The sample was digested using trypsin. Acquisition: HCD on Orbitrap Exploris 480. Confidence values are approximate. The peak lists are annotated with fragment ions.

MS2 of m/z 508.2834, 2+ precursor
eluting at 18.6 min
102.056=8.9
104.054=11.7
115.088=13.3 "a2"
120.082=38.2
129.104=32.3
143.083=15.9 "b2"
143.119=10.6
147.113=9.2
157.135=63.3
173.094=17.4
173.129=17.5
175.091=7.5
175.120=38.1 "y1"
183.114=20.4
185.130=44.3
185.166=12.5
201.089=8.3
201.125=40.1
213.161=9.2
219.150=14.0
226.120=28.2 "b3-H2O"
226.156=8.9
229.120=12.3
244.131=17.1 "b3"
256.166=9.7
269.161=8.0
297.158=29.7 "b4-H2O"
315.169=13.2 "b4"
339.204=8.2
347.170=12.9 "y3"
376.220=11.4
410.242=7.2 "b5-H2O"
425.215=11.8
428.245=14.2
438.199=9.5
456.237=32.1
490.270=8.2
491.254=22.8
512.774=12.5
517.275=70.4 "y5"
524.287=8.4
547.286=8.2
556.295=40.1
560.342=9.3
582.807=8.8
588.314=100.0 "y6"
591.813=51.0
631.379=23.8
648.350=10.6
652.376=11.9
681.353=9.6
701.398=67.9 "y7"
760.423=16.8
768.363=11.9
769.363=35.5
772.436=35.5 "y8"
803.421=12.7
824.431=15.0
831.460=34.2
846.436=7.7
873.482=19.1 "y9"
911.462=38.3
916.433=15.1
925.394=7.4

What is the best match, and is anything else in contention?
1. AATALAGLGDR (0.99)
Likely co-fragmented peptide: ALAEAALSAAK/2 at m/z 508.30, with 147.113 -> y1 | 185.130 -> b2 | 256.166 -> b3 | 376.220 -> y4 | 560.342 -> y6 | 631.379 -> y7 | 760.423 -> y8 | 831.460 -> y9